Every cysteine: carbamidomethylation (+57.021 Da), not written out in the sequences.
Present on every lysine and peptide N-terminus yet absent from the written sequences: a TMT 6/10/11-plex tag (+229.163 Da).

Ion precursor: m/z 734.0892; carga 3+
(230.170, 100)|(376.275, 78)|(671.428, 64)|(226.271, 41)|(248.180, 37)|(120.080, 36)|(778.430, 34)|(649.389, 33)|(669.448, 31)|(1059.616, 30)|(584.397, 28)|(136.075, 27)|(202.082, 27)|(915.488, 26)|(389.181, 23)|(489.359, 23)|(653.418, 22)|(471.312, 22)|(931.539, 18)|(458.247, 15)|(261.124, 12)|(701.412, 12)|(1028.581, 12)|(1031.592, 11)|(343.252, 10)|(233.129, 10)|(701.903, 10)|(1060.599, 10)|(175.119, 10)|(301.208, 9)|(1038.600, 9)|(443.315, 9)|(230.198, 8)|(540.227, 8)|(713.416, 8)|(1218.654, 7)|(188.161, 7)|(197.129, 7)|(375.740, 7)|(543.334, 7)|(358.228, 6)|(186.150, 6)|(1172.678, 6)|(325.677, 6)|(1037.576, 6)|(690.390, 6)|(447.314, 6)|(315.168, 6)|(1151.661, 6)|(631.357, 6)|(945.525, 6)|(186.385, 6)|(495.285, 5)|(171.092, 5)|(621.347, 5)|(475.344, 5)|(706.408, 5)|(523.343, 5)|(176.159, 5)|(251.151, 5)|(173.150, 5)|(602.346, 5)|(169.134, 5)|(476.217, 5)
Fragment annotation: y1+ at 376.28; y2+ at 489.36; y3+ at 649.39; y4+ at 778.43; y5+ at 915.49; y5++ at 458.25; y6+ at 1028.58; b1+ at 301.21; b2+ at 358.23; b3+ at 471.31; b4+ at 584.40; b5+ at 671.43; b7+ at 931.54; b9+ at 1172.68; b5-H2O+ at 653.42; a3+ at 443.32; int. PY-CO at 233.13; int. LH at 251.15; int. PY at 261.12; int. PYQ at 389.18; imm. Y at 136.08; tag ion at 230.17
Assignment: AGLLSPYQILHECLK, probability 0.99
Mods: only the fixed ones | Molecular formula: C95[13C]8H168N22[15N]2O26S | Precursor error: -1.5 ppm | Bond coverage: 12 of 14 | Protein: Microprocessor complex subunit DGCR8 (DGCR8, Q8WYQ5) | Position in protein: 615-629 | Species: Homo sapiens

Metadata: Organism(s): Homo sapiens. Experimental condition: strain: SaOS-2; material: osteosarcoma cells; tmt mix: MST4 overexpression and empty vector control, three replicates each. The protease here was trypsin. Recorded with HCD fragmentation (instrument: Orbitrap Fusion).